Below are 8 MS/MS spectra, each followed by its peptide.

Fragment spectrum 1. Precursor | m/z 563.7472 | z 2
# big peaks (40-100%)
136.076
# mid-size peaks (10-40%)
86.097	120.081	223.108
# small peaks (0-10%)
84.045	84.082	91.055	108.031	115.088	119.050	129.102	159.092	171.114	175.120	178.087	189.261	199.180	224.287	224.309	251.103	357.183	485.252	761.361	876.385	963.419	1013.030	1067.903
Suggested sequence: YSDFEYFR
Probability correct: 0.99
Could also be: -
Peak labels: 175.12 = y1; 485.25 = y3; 761.36 = y5; 876.39 = y6; 963.42 = y7; 251.10 = b2; 223.11 = a2; 84.05 = immonium E-H2O; 120.08 = immonium F; 136.08 = immonium Y

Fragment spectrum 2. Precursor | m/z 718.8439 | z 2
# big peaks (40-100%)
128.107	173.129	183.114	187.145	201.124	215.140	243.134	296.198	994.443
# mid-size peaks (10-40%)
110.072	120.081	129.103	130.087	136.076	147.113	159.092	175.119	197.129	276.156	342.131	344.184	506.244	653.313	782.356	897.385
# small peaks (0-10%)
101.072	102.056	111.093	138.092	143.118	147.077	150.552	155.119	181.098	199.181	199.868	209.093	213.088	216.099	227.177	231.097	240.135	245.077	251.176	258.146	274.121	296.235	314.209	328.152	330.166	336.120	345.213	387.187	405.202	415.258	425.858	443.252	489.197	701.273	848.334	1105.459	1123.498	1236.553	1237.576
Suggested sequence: VTLEPDEFTEEK
Probability correct: 0.99
Could also be: -
Peak labels: 147.11 = y1; 276.16 = y2; 405.20 = y3; 506.24 = y4; 653.31 = y5; 782.36 = y6; 897.39 = y7; 994.44 = y8; 1123.50 = y9; 1236.55 = y10; 201.12 = b2; 314.21 = b3; 443.25 = b4; 129.10 = y1-H2O; 130.09 = y1-NH3; 258.15 = y2-H2O; 387.19 = y3-H2O; 1105.46 = y9-H2O; 183.11 = b2-H2O; 296.20 = b3-H2O; 173.13 = a2; 415.26 = a4; 187.15 = internal TL-CO; 197.13 = internal TL-H2O; 213.09 = internal PD; 215.14 = internal TL; 231.10 = internal TE; 243.13 = internal LE; 245.08 = internal DE; 342.13 = internal EPD; 344.18 = internal TLE; 489.20 = internal PDEF; 102.06 = immonium E; 120.08 = immonium F

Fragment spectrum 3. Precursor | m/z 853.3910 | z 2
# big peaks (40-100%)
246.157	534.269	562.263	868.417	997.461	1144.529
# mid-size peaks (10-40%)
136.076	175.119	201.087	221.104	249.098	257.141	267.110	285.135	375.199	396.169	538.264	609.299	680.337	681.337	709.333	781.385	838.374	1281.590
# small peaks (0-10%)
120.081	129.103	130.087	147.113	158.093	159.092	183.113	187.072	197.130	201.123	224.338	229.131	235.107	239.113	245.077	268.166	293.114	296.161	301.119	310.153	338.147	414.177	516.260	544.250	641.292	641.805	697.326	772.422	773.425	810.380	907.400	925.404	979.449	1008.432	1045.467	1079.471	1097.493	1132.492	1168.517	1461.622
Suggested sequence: [-17.0265]-QLAEHFESTAAYEAR
Probability correct: 0.99
Could also be: -
Peak labels: 175.12 = y1; 246.16 = y2; 375.20 = y3; 538.26 = y4; 609.30 = y5; 680.34 = y6; 781.39 = y7; 868.42 = y8; 997.46 = y9; 1144.53 = y10; 1281.59 = y11; 641.29 = y11^2+; 296.16 = b3; 562.26 = b5; 709.33 = b6; 838.37 = b7; 925.40 = b8; 1097.49 = b10; 158.09 = y1-NH3; 229.13 = y2-NH3; 979.45 = y9-H2O; 544.25 = b5-H2O; 907.40 = b8-H2O; 197.13 = a2; 268.17 = a3; 534.27 = a5; 681.34 = a6; 810.38 = a7; 201.09 = internal AE; 235.11 = internal AY; 239.11 = internal EH-CO; 249.10 = internal EH-H2O; 257.14 = internal HF-CO; 267.11 = internal EH; 285.14 = internal HF; 293.11 = internal YE; 338.15 = internal AEH; 396.17 = internal EHF-H2O; 414.18 = internal EHF; 120.08 = immonium F; 136.08 = immonium Y

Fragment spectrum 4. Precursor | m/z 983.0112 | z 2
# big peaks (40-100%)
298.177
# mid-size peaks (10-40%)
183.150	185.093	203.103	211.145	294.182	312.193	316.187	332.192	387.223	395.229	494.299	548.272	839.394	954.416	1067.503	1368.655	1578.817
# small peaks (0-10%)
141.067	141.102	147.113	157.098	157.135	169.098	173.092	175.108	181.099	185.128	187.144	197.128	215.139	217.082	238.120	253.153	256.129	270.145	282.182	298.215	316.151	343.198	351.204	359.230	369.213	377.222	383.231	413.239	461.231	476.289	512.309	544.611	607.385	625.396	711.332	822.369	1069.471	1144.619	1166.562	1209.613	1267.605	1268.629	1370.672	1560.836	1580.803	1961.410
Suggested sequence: TTLAPLTTVIDQYSEGQK
Probability correct: 0.99
Could also be: -
Peak labels: 147.11 = y1; 332.19 = y3; 461.23 = y4; 548.27 = y5; 711.33 = y6; 839.39 = y7; 954.42 = y8; 1067.50 = y9; 1166.56 = y10; 1267.61 = y11; 1368.66 = y12; 1578.82 = y14; 203.10 = b2; 316.19 = b3; 387.22 = b4; 822.37 = y7-NH3; 185.09 = b2-H2O; 298.18 = b3-H2O; 369.21 = b4-H2O; 175.11 = a2; 359.23 = a4; 141.10 = internal AP-CO; 157.14 = internal LA-CO; 169.10 = internal AP; 183.15 = internal PL-CO; 185.13 = internal LA; 187.14 = internal TL-CO; 197.13 = internal TL-H2O; 211.15 = internal PL; 215.14 = internal TL; 217.08 = internal SE; 282.18 = internal LAP; 294.18 = internal PLT-H2O; 312.19 = internal PLT; 383.23 = internal TLAP; 413.24 = internal PLTT; 512.31 = internal PLTTV; 625.40 = internal PLTTVI

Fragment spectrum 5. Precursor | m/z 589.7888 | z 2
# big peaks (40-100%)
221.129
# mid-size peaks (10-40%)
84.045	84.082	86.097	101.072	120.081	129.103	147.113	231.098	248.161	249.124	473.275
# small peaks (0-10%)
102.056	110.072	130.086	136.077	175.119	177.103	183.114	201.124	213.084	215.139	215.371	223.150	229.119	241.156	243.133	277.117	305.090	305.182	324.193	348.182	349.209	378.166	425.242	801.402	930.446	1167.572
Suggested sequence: TFEVNDPATGK
Probability correct: 0.99
Could also be: -
Peak labels: 147.11 = y1; 305.18 = y3; 473.28 = y5; 801.40 = y8; 930.45 = y9; 249.12 = b2; 378.17 = b3; 129.10 = y1-H2O; 130.09 = y1-NH3; 221.13 = a2; 201.12 = internal EV-CO; 229.12 = internal EV; 277.12 = internal FE; 84.05 = immonium E-H2O; 84.08 = immonium K-NH3; 102.06 = immonium E; 120.08 = immonium F

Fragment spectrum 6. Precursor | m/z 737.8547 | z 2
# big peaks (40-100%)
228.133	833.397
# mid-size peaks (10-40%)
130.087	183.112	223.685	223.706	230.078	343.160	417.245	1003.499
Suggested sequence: INDEGLSAEEAQAK
Probability correct: 0.90
Could also be: -
Peak labels: 417.25 = y4; 833.40 = y8; 1003.50 = y10; 228.13 = b2; 343.16 = b3; 130.09 = y1-NH3; 230.08 = internal ND

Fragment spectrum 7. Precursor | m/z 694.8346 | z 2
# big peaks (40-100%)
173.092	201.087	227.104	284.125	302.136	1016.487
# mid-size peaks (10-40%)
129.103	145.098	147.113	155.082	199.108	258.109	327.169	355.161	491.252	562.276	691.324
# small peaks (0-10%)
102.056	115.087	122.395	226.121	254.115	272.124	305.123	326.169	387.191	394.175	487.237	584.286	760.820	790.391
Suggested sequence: AETAPEVEASQEK
Probability correct: 0.90
Could also be: -
Peak labels: 147.11 = y1; 491.25 = y4; 562.28 = y5; 691.32 = y6; 790.39 = y7; 1016.49 = y9; 201.09 = b2; 302.14 = b3; 129.10 = y1-H2O; 387.19 = y3-NH3; 284.13 = b3-H2O; 355.16 = b4-H2O; 173.09 = a2; 199.11 = internal PE-CO; 227.10 = internal PE; 258.11 = internal QE; 326.17 = internal PEV; 102.06 = immonium E

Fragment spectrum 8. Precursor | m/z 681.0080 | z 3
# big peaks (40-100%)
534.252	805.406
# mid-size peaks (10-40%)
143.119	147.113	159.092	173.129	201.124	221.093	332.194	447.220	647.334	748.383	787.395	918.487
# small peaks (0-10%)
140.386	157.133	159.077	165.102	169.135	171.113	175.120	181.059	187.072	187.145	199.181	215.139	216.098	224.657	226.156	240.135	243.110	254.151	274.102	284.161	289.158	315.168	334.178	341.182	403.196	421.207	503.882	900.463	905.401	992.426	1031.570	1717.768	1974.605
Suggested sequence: YGLSGESQTSLIGTLSDGQK
Probability correct: 0.99
Could also be: -
Peak labels: 147.11 = y1; 332.19 = y3; 447.22 = y4; 534.25 = y5; 647.33 = y6; 748.38 = y7; 805.41 = y8; 918.49 = y9; 1031.57 = y10; 221.09 = b2; 334.18 = b3; 421.21 = b4; 315.17 = y3-NH3; 787.40 = y8-H2O; 403.20 = b4-H2O; 905.40 = b9-H2O; 992.43 = b10-H2O; 143.12 = internal GL-CO; 159.08 = internal GT; 171.11 = internal GL; 173.13 = internal LS-CO; 187.07 = internal GE; 187.15 = internal TL-CO; 201.12 = internal LS; 215.14 = internal TL; 216.10 = internal SQ; 274.10 = internal SGE

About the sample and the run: The origin of the sample is Sordaria macrospora. Mycelium grown 3 days in BMM, biotin pulse; lysis, Strep-Tactin affinity capture of biotinylated proteins, SDS-PAGE, in-gel trypsin digestion, C18 StageTips; nanoLC C18 on Q Exactive HF, data-dependent top10 HCD; MaxQuant LFQ. The sample was digested using trypsin. The mass spectrometer was Q Exactive HF. These are deconvoluted peaks, so an ion of higher charge, the precursor included, can appear at its 1+ m/z.